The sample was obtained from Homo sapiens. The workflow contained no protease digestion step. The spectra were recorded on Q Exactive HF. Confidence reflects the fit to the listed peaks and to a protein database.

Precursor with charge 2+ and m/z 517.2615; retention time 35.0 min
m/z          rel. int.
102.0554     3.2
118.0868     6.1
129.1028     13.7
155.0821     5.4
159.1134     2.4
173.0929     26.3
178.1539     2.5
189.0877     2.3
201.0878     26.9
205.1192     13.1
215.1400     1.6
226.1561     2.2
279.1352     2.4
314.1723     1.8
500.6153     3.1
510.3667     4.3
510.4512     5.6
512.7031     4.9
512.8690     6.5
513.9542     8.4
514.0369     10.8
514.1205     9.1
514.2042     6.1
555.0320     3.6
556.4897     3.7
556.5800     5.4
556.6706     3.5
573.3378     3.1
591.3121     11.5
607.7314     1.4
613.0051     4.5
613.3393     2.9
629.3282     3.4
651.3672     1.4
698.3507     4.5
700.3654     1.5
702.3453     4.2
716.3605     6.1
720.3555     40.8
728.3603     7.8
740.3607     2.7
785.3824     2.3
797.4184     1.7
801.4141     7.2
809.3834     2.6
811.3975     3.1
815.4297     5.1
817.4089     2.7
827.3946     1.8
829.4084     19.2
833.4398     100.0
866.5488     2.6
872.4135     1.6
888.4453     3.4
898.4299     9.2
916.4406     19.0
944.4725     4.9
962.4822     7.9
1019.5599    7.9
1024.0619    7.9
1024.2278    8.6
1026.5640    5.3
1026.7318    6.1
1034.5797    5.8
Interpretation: AEIERETSV - confident, 99%
Chemical formula: C42H72N12O18
Calculated mass: 1032.5088 Da
Backbone bonds with an ion: 7 of 8
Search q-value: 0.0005
Taxon: Homo sapiens
Neutral mass: 1032.508 Da
Peak labels: 102.0554 (immonium E); 118.0868 (y1); 173.0929 (a2); 189.0877 (internal TS); 201.0878 (b2); 205.1192 (y2); 314.1723 (b3); 591.3121 (y5); 700.3654 (a6); 702.3453 (y6-H2O); 720.3555 (y6); 728.3603 (b6); 801.4141 (a7); 811.3975 (b7-H2O); 815.4297 (y7-H2O); 829.4084 (b7); 833.4398 (y7); 888.4453 (a8); 898.4299 (b8-H2O); 916.4406 (b8); 944.4725 (y8-H2O); 962.4822 (y8)